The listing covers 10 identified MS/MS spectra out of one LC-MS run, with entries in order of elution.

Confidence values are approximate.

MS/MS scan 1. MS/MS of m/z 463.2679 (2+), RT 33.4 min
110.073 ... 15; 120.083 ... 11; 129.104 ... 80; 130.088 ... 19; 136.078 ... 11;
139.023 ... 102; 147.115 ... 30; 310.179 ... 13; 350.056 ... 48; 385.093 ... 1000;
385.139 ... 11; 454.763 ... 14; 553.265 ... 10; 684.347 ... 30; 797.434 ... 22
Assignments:
y1-H2O: 129.104
y1: 147.115
y6: 684.347
y7: 797.434
y1-NH3: 130.088
y2: 310.179
immonium Y: 136.078
Best hit: KLSVGMYK (prob. 90%)

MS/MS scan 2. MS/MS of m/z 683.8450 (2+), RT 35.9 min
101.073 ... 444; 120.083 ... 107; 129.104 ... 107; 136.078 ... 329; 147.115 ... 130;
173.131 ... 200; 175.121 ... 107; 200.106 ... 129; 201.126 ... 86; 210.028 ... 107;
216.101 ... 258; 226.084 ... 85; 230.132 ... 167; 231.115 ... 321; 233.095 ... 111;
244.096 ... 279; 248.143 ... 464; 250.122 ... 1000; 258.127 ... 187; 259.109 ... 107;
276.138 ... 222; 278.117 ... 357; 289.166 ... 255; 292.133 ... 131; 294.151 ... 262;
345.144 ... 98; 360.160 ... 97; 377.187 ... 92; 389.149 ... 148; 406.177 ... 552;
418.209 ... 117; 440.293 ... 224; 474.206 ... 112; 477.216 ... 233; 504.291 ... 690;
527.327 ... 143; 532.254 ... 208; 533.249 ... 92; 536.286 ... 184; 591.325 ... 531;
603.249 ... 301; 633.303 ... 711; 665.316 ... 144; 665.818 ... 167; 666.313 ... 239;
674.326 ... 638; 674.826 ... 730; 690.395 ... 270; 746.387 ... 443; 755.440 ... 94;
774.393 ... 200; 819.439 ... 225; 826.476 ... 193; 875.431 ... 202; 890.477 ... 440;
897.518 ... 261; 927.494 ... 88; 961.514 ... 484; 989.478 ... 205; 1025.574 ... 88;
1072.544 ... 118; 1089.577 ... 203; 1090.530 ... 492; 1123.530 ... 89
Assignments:
a2: 250.122
y4: 504.291
b3: 406.177
y5: 591.325
y9: 961.514
immonium Q: 101.073
y8: 890.477
b2: 278.117
immonium Y: 136.078
y6: 690.395
y2: 294.151
y9-CH4SO: 897.518
b4: 477.216
y7: 819.439
y4-CH4SO: 440.293
y10: 1089.577
y8-CH4SO: 826.476
y10-H2O²⁺: 536.286
b3-NH3: 389.149
y5-CH4SO: 527.327
internal YQ: 292.133
y1: 147.115
internal QA: 200.106
y10-NH3: 1072.544
y1-H2O: 129.104
y7-CH4SO: 755.440
y10-CH4SO: 1025.574
Best hit: NYQAAEVSPIM[Oxidation]K (prob. 99%)
Likely co-fragmented peptide: QFTNEITNENR/2 at m/z 683.33, with y1 175.121, b2 276.138, y2 289.166, b3 377.187, y3 418.209, y4 532.254, y5 633.303, y6 746.387, y7 875.431, y8 989.478, y9 1090.530

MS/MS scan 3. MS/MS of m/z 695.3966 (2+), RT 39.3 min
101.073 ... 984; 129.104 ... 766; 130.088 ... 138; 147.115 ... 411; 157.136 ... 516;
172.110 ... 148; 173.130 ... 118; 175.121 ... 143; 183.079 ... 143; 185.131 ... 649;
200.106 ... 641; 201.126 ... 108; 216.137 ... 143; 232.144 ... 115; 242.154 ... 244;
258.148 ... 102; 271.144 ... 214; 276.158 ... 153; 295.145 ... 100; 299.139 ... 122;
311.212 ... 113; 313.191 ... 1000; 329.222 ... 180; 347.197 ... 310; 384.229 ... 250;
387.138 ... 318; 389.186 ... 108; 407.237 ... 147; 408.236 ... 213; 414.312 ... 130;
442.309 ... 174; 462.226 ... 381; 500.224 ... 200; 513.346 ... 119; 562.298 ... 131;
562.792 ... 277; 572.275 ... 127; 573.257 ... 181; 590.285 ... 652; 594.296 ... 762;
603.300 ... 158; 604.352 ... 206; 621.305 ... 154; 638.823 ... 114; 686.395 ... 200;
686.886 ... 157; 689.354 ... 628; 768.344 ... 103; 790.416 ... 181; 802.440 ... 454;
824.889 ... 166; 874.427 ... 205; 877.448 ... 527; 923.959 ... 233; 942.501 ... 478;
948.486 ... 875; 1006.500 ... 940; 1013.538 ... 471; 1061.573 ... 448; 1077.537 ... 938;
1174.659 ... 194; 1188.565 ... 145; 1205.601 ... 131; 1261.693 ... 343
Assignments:
immonium Q: 101.073
y9: 948.486
y8: 877.448
y10: 1061.573
y12: 1261.693
y5: 604.352
parent-H2O²⁺: 686.395
y11: 1174.659
y7: 790.416
b3: 329.222
b4: 442.309
parent-NH3²⁺: 686.886
y1: 175.121
b2: 216.137
a4: 414.312
b5: 513.346
b3-H2O: 311.212
Best hit: KSIIASADQSLTR (prob. 99%)
Likely co-fragmented peptide: IAQAGM[Oxidation]LVQDAEK/2 at m/z 695.37, with y1 147.115, b2 185.131, y2 276.158, b3 313.191, y3 347.197, b4 384.229, y4 462.226, y5 590.285, y6 689.354, y7 802.440, y9 1006.500, y10 1077.537, y11 1205.601

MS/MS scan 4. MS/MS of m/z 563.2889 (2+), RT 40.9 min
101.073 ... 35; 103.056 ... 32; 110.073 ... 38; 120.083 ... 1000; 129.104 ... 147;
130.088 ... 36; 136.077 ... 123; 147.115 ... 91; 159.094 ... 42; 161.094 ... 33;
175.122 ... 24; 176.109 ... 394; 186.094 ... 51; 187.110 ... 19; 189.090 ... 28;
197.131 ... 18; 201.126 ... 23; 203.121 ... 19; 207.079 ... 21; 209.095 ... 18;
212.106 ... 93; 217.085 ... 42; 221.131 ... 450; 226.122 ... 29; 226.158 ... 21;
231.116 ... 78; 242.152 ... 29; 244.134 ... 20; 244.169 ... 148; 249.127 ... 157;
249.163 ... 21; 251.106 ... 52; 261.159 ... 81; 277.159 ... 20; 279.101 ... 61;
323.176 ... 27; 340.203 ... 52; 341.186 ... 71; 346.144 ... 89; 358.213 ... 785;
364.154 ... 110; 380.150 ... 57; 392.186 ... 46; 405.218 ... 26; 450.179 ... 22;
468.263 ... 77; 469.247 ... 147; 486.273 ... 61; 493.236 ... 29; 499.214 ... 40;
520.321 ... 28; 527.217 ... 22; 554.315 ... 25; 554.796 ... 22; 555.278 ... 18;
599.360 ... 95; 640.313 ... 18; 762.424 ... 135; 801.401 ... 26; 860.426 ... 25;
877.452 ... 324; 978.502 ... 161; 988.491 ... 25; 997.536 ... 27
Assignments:
immonium F: 120.083
y3: 358.213
a2: 221.131
y7: 877.452
y8: 978.502
b2: 249.127
y1-H2O: 129.104
y4-NH3: 469.247
y6: 762.424
immonium Y: 136.077
b3: 364.154
y5: 599.360
internal PN: 212.106
y1: 147.115
b3-H2O: 346.144
y2: 261.159
b2-H2O: 231.116
y4-H2O: 468.263
y3-NH3: 341.186
internal DY: 279.101
y4: 486.273
internal TDY: 380.150
internal DY-CO: 251.106
y3-H2O: 340.203
internal DYL: 392.186
internal TD: 217.085
y1-NH3: 130.088
immonium Q: 101.073
internal LQ: 242.152
internal QP: 226.122
internal TDYL: 493.236
internal TD-CO: 189.090
internal YLQ: 405.218
y7-NH3: 860.426
b4: 527.217
internal YL-CO: 249.163
y2-NH3: 244.134
internal YL: 277.159
Best hit: FTDYLQPNK (prob. 99%)

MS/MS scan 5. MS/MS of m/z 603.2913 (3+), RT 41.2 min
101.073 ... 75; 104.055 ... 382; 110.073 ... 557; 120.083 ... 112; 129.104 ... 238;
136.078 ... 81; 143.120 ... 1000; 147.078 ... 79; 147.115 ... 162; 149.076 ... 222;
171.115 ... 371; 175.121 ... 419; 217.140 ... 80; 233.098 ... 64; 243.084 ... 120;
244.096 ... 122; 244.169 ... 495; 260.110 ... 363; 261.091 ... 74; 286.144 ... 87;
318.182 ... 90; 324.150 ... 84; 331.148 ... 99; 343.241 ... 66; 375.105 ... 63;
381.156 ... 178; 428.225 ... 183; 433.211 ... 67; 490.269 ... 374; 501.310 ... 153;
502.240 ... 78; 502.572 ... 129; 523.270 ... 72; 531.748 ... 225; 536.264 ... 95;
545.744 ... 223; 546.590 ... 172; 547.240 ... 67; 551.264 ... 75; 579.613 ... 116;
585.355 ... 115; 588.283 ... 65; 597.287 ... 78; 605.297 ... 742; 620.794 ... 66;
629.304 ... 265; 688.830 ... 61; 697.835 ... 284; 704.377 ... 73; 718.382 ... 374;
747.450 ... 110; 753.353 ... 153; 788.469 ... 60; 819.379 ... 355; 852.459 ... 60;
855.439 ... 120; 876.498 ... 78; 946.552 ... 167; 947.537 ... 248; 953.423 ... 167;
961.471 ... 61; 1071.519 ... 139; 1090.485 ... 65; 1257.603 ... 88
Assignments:
a2: 143.120
y5: 605.297
immonium H: 110.073
y1: 175.121
y4: 490.269
y6: 718.382
b2: 171.115
y13²⁺: 819.379
y11²⁺: 697.835
y10²⁺: 629.304
b9²⁺: 545.744
y7²⁺: 428.225
internal DQH: 381.156
y13³⁺: 546.590
b8: 953.423
y12-NH3²⁺: 753.353
y9: 1071.519
internal DQ: 244.096
y7: 855.439
y14³⁺: 579.613
y9²⁺: 536.264
y10: 1257.603
b3: 286.144
internal HW: 324.150
parent-H2O³⁺: 597.287
immonium Q: 101.073
b5: 551.264
a5: 523.270
y10-NH3²⁺: 620.794
b9: 1090.485
y11-H2O²⁺: 688.830
Best hit: AVDQHWTDHIDSLDR (prob. 99%)

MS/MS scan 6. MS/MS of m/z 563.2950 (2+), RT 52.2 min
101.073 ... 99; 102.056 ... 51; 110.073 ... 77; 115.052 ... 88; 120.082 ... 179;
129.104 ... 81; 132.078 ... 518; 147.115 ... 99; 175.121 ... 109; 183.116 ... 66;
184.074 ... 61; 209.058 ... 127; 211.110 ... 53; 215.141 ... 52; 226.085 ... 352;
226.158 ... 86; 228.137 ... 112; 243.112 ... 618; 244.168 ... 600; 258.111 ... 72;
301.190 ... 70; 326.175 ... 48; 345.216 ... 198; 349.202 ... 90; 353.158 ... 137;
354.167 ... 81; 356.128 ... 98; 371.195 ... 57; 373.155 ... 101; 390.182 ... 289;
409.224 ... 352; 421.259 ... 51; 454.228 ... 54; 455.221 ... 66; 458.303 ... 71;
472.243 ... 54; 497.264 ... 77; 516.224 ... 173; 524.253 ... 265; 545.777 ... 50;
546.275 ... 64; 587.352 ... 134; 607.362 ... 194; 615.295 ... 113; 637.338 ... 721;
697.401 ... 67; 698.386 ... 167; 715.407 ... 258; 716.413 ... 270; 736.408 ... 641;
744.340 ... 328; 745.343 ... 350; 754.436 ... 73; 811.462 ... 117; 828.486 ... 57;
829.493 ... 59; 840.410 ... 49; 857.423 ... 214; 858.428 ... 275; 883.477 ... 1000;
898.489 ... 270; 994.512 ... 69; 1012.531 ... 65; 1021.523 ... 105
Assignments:
y7: 883.477
y5: 637.338
y6: 736.408
b2: 243.112
b2-NH3: 226.085
y3: 409.224
b3: 390.182
y4: 524.253
immonium F: 120.082
y1: 175.121
b3-NH3: 373.155
immonium Q: 101.073
y8-H2O²⁺: 497.264
y8-NH3: 994.512
Best hit: NQFVLDFSR (prob. 99%)
Likely co-fragmented peptide: NTHYVELIQEITPK/3 at m/z 562.31, with y1 147.115, y2 244.168, y3 345.216, b3 353.158, y4 458.303, b4 516.224, b5 615.295, y6 715.407, b6 744.340, b7 857.423

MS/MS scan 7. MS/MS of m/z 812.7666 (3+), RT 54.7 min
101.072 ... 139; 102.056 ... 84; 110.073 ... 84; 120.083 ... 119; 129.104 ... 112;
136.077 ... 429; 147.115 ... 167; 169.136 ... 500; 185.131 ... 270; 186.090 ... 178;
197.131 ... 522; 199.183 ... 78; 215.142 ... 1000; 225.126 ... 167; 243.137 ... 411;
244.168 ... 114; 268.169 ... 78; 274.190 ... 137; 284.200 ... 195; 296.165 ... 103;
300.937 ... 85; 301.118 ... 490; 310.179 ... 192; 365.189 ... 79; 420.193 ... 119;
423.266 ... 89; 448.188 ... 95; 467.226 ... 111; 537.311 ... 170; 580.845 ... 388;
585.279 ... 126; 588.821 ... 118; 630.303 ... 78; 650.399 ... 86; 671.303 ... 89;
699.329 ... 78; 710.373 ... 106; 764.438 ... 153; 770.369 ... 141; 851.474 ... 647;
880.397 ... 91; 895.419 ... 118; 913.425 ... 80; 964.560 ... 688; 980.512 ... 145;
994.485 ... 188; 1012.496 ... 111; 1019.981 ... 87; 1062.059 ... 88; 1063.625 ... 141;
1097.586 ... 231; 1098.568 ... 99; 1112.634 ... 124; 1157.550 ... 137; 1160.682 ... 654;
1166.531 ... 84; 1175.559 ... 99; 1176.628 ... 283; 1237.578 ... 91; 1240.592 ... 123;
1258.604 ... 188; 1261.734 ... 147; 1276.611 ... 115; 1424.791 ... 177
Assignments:
a2: 215.142
y8: 964.560
y10: 1160.682
y7: 851.474
internal PV: 197.131
internal PV-CO: 169.136
immonium Y: 136.077
b2: 243.137
y10²⁺: 580.845
internal LA: 185.131
y19²⁺: 1097.586
y2: 310.179
b9-H2O: 994.485
b11-H2O: 1258.604
internal AN: 186.090
y12: 1424.791
y4: 537.311
b2-H2O: 225.126
y1: 147.115
y6: 764.438
y11: 1261.734
y9: 1063.625
immonium Q: 101.072
b10-H2O: 1157.550
b8-H2O: 895.419
b11: 1276.611
y1-H2O: 129.104
b9: 1012.496
b5-H2O: 467.226
b3-H2O: 296.165
b10: 1175.559
y3: 423.266
y18²⁺: 1062.059
y5: 650.399
immonium H: 110.073
a1: 102.056
b8: 913.425
b6-H2O: 630.303
Best hit: ELANGYQHVYTPVLSNLNLYK (prob. 99%)

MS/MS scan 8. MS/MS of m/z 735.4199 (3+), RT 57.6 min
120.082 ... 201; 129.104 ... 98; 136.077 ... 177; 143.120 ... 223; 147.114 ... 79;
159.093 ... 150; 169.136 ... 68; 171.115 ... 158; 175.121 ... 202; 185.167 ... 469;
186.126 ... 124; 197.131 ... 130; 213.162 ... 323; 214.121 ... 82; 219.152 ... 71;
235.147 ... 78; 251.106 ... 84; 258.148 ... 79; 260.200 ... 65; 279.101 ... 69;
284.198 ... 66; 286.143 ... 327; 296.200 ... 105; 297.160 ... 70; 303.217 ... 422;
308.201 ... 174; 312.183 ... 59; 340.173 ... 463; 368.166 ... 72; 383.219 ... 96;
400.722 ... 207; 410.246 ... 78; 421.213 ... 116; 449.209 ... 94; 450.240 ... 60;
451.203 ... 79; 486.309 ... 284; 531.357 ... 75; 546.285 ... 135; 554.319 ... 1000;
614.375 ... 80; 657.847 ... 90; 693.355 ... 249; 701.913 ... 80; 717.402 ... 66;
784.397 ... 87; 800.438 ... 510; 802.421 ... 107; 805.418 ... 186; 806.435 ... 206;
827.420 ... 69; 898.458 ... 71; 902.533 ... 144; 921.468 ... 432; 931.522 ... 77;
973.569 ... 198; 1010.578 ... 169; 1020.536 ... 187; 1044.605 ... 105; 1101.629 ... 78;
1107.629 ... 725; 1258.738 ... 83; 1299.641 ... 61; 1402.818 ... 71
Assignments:
y10²⁺: 554.319
y10: 1107.629
y7: 800.438
a2: 185.167
y2: 303.217
internal GID: 286.143
b2: 213.162
internal VA-CO: 143.120
y7²⁺: 400.722
y1: 175.121
internal PPI: 308.201
y9: 1010.578
internal VA: 171.115
immonium W: 159.093
internal PV: 197.131
b8: 802.421
internal PVV: 296.200
y13²⁺: 701.913
internal VAS: 258.148
y13: 1402.818
internal PV-CO: 169.136
b3: 284.198
Best hit: LVASTGSWPVVPPIPGIDDKR (prob. 90%)

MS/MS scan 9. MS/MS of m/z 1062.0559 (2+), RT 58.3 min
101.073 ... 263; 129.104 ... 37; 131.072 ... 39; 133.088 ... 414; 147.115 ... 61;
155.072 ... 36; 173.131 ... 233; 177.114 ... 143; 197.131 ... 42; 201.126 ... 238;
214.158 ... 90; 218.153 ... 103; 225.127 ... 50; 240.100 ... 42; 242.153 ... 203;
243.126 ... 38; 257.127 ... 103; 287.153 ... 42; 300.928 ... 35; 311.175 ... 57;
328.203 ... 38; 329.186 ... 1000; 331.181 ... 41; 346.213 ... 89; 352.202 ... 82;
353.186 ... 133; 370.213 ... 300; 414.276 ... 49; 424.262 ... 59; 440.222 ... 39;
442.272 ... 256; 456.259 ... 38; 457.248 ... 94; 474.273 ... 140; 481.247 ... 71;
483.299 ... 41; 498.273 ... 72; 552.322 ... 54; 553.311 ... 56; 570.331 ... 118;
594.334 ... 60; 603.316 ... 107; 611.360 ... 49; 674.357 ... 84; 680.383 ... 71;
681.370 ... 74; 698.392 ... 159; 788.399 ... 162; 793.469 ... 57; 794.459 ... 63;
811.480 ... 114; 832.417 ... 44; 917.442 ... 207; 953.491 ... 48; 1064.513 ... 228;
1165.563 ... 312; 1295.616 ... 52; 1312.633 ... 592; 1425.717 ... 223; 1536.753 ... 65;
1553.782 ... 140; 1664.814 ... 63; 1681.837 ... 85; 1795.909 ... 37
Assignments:
b3: 329.186
y11: 1312.633
y10: 1165.563
internal QIQ: 370.213
immonium Q: 101.073
b4: 442.272
b2: 201.126
a2: 173.131
y9: 1064.513
y12: 1425.717
y8: 917.442
internal IQ: 242.153
y7: 788.399
b6: 698.392
y13: 1553.782
y4: 474.273
b5: 570.331
b7: 811.480
y5: 603.316
y2: 218.153
internal QQ: 257.127
y4-NH3: 457.248
internal IQ-CO: 214.158
y3: 346.213
y14: 1681.837
y6: 674.357
b6-NH3: 681.370
internal QIQQ: 498.273
b6-H2O: 680.383
y13-NH3: 1536.753
y14-NH3: 1664.814
y1: 147.115
b4-H2O: 424.262
b7-H2O: 793.469
b3-H2O: 311.175
b5-H2O: 552.322
y11-NH3: 1295.616
a4: 414.276
y16-NH3²⁺: 953.491
y14-H2O²⁺: 832.417
internal IQIQ: 483.299
y3-H2O: 328.203
y4-H2O: 456.259
y1-H2O: 129.104
Best hit: SIQIQQIFTFENAEQQAK (prob. 99%)

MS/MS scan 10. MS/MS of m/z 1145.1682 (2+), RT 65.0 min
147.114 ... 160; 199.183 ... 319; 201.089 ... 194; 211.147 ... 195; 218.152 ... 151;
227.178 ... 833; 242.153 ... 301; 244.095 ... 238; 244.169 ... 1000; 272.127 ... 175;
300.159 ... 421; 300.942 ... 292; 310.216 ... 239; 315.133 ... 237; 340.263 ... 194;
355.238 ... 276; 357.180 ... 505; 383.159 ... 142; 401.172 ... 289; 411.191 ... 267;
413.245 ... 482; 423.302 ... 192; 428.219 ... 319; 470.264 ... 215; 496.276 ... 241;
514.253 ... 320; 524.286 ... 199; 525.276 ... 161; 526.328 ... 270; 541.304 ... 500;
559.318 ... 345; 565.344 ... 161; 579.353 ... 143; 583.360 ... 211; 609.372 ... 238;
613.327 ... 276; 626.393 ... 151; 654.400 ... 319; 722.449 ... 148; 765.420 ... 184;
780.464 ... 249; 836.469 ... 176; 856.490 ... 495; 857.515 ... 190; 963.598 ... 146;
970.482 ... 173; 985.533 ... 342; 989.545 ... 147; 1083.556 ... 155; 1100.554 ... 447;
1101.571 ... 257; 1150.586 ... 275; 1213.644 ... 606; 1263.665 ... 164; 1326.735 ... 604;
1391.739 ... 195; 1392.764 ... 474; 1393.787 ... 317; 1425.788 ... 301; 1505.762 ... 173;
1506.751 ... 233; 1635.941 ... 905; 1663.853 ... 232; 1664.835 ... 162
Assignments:
y2: 244.169
y15: 1635.941
b2: 227.178
y11: 1213.644
y12: 1326.735
internal LQD: 357.180
y5-H2O: 541.304
y8: 856.490
y10: 1100.554
y5: 559.318
y9: 985.533
internal LQDA: 428.219
a2: 199.183
y13: 1425.788
internal PTVSLD: 613.327
internal LLQ: 355.238
internal PIV: 310.216
internal QDA: 315.133
internal LLQD: 470.264
b5: 583.360
b3: 340.263
internal PIVI: 423.302
b5-H2O: 565.344
y1: 147.114
b9: 963.598
Best hit: ILLQDAPIVILDEPTVSLDPK (prob. 99%)

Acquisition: The sample: material: bacterial cells; medium: meat simulation medium; time: exponential growth phase. The protease used was trypsin. MS2 spectra: HCD, acquired on Q Exactive HF-X.